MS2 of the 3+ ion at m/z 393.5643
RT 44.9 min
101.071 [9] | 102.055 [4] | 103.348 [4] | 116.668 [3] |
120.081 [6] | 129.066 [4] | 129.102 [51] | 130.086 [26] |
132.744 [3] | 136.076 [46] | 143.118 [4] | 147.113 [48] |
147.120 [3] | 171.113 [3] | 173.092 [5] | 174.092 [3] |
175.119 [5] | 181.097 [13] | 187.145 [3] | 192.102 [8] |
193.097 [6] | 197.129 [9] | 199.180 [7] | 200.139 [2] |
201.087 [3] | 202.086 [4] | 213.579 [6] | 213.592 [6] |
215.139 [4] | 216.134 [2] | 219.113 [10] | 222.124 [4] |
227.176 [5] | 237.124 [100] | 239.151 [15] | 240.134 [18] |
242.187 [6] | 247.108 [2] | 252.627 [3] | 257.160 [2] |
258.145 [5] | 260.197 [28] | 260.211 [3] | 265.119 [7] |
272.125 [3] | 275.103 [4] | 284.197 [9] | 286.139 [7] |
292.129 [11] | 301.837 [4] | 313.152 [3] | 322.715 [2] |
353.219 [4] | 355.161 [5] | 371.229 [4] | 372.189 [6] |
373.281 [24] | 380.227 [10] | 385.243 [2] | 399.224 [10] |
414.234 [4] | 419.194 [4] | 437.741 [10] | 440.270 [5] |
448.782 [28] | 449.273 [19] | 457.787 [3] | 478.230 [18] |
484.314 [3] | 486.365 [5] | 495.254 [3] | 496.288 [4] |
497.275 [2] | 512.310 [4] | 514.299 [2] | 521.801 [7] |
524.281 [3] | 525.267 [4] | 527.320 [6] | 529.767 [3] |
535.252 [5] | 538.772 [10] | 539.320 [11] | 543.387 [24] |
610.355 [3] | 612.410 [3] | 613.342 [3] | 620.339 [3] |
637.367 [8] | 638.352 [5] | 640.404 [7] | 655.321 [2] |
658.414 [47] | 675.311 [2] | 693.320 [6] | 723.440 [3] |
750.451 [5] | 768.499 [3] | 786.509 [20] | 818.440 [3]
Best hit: TYQKDGILLK
Confidence: 0.99
Modified residues: none
Molecular formula: C54H91N13O16
Calculated monoisotopic mass: 1177.6707 Da
Mass error: +0.3 ppm
Bonds covered: 9 of 9
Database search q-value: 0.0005
Protein's organism: Stylophora pistillata
Observed mass: 1177.671 Da
Fragment ions: 147.11 = y1 | 260.20 = y2 | 373.28 = y3 | 187.15 = y3 2+ | 486.37 = y4 | 543.39 = y5 | 658.41 = y6 | 786.51 = y7 | 457.79 = y8 2+ | 539.32 = y9 2+ | 265.12 = b2 | 693.32 = b6 | 129.10 = y1-H2O | 130.09 = y1-NH3 | 242.19 = y2-H2O | 640.40 = y6-H2O | 768.50 = y7-H2O | 385.24 = y7-NH3 2+ | 448.78 = y8-H2O 2+ | 449.27 = y8-NH3 2+ | 247.11 = b2-H2O | 252.63 = b4-NH3 2+ | 675.31 = b6-H2O | 237.12 = a2 | 143.12 = internal-GI-CO | 171.11 = internal-GI | 199.18 = internal-IL-CO | 227.18 = internal-IL | 257.16 = internal-QK | 284.20 = internal-GIL | 286.14 = internal-DGI | 292.13 = internal-YQ | 372.19 = internal-QKD | 399.22 = internal-DGIL | 414.23 = internal-KDGI | 535.25 = internal-YQKD | 101.07 = imm(Q) | 136.08 = imm(Y)

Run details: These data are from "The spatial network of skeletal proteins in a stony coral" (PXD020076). Species of origin: Stylophora pistillata. The sample: material: skeleton (cleaned skeletal powder); treatment: BS3 cross-linking; extract: EDTA-soluble skeletal organic matrix. enzyme=trypsin. Spectra from Q Exactive HF.